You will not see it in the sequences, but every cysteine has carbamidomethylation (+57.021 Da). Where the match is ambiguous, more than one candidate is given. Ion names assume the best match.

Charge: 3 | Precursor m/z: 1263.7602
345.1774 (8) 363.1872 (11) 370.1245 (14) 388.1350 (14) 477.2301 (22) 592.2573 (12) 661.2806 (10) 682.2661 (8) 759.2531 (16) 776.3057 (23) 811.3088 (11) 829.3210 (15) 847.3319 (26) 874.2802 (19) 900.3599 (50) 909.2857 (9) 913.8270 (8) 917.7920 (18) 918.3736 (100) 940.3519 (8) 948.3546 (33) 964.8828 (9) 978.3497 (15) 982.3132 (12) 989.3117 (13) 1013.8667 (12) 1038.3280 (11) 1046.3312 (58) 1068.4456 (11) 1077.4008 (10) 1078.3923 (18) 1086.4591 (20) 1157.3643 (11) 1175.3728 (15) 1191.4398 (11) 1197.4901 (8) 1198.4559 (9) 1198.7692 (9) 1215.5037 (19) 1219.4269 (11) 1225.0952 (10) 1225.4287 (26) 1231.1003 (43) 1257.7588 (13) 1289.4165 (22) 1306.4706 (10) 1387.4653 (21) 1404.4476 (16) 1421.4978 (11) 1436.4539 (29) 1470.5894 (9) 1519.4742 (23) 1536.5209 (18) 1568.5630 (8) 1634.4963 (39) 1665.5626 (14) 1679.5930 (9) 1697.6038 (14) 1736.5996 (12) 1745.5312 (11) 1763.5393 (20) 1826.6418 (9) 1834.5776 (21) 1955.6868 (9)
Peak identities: y3 (363.1872), y4 (477.2301), y5 (592.2573), y6 (759.2531), y7 (874.2802), y8 (989.3117), y9 (1046.3312), y10 (1175.3728), y11 (1289.4165), y12 (1404.4476), y13 (1519.4742), y14 (1634.4963), y15 (1763.5393), y16 (1834.5776), y16++ (917.7920), y17++ (982.3132), y25++ (1436.4539), b3 (388.1350), b7 (847.3319), b8 (918.3736), b10 (1086.4591), b11 (1215.5037), b14 (1568.5630), b15 (1697.6038), b16 (1826.6418), b16++ (913.8270), b17 (1955.6868), b17++ (978.3497), b18++ (1013.8667), b19++ (1078.3923), y3-H2O (345.1774), y6-H3PO4 (661.2806), y7-H3PO4 (776.3057), y9-H3PO4 (948.3546), y10-H3PO4 (1077.4008), y10-H2O (1157.3643), y11-H3PO4 (1191.4398), y12-H3PO4 (1306.4706), y13-H3PO4 (1421.4978), y14-H3PO4 (1536.5209), y15-H3PO4 (1665.5626), y15-H2O (1745.5312), y16-H3PO4 (1736.5996), y16-NH3++ (909.2857), y18-NH3++ (1038.3280), y25-H3PO4++ (1387.4653), b3-H2O (370.1245), b7-H2O (829.3210), b8-H2O (900.3599), b10-H2O (1068.4456), b11-H2O (1197.4901), b14-H3PO4 (1470.5894), b15-H2O (1679.5930), b18-H3PO4++ (964.8828), precursor-H3PO4+++ (1231.1003), precursor-H2O+++ (1257.7588)
Candidate: EEEESKDAPAES(ph)DAEEEAEDDDNEGDDS(ph)DNESK - firm, 99%
PTMs: phosphorylation on S12 and phosphorylation on S28; Formula: C138H207N37O84P2; Monoisotopic mass: 3788.2539 Da; Matched intensity: 92%; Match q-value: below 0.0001; Neutral mass: 3788.259 Da

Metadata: The sample comes from Arabidopsis thaliana. The study tracks how the Arabidopsis phosphoproteome responds to abscisic acid over time in shoots and roots. Two-week-old wild-type Col-0 seedlings were treated with 50 µM ABA for 0, 15, 30 and 90 min, with three independent biological replicates per condition. Phosphopeptides enriched by HAMMOC (hydroxy acid-modified metal oxide chromatography); label-free quantification by data-dependent acquisition on a Q Exactive. Peptides were generated by digestion with trypsin. The fragmentation method was HCD, and the measurements were made on Q Exactive.